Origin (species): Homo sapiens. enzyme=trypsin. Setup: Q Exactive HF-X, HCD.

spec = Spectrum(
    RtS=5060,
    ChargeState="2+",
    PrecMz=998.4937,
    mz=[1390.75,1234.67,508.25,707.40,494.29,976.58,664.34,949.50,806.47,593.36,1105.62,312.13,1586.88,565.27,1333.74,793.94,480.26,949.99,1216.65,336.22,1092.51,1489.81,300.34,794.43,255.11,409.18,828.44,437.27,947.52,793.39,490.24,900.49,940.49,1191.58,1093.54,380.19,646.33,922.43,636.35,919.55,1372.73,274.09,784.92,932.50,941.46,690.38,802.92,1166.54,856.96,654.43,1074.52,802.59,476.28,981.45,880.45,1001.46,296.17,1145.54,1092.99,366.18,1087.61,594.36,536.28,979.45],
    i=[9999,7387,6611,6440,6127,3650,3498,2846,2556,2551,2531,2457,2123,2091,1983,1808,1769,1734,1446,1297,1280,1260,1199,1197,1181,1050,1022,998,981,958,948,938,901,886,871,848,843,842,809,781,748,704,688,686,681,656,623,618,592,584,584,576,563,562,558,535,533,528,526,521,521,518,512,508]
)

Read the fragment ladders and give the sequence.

The precursor ion at m/z 998.4937 carries charge 2+, so its neutral mass is 1994.973 Da.

Stepping through the y ions from the C-terminus, beginning from water plus a proton (19.018):
y 336.22: +317.20 = a gap of unknown composition
y 437.27: +101.05 = T
y 494.29: +57.02 = G
y 593.36: +99.07 = V
y 707.40: +114.04 = N
y 806.47: +99.07 = V
y 919.55: +113.08 = L/I
y 976.58: +57.03 = G
y 1105.62: +129.04 = E
y 1234.67: +129.05 = E
y 1333.74: +99.07 = V
y 1390.75: +57.01 = G
y 1489.81: +99.06 = V
y 1586.88: +97.07 = P
The whole peptide (MH+) lies 409.10 above the last y ion, matching a gap of unknown composition

That gives {409.10}PVGVEEGLVNVGT{317.20}; these steps do not settle the rest. L stands for leucine or isoleucine, which have the same mass.

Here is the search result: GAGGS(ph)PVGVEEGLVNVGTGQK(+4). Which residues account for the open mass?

GAGGS(ph) accounts for the 409.10 gap (calc. 409.100).
GQK(+4) accounts for the 317.20 gap (calc. 317.200).
Calculated mass 1994.961 Da; observed 1994.973 Da.

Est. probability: 0.99
Marked peaks: 312.13 [b5-H3PO4] | 336.22 [y3] | 409.18 [b6-H3PO4] | 437.27 [y4] | 476.28 [y5-H2O] | 494.29 [y5] | 508.25 [b7-H3PO4] | 565.27 [b8-H3PO4] | 593.36 [y6] | 664.34 [b9-H3PO4] | 690.38 [y7-NH3] | 707.40 [y7] | 784.92 [y16-H2O 2+] | 793.39 [b10-H3PO4] | 793.94 [y16 2+] | 806.47 [y8] | 828.44 [y17-H3PO4 2+] | 856.96 [y18-H3PO4 2+] | 919.55 [y9] | 922.43 [b11-H3PO4] | 949.50 [p-H3PO4 2+] | 976.58 [y10] | 979.45 [b12-H3PO4] | 1087.61 [y11-H2O] | 1105.62 [y11] | 1216.65 [y12-H2O] | 1234.67 [y12] | 1333.74 [y13] | 1372.73 [y14-H2O] | 1390.75 [y14] | 1489.81 [y15] | 1586.88 [y16]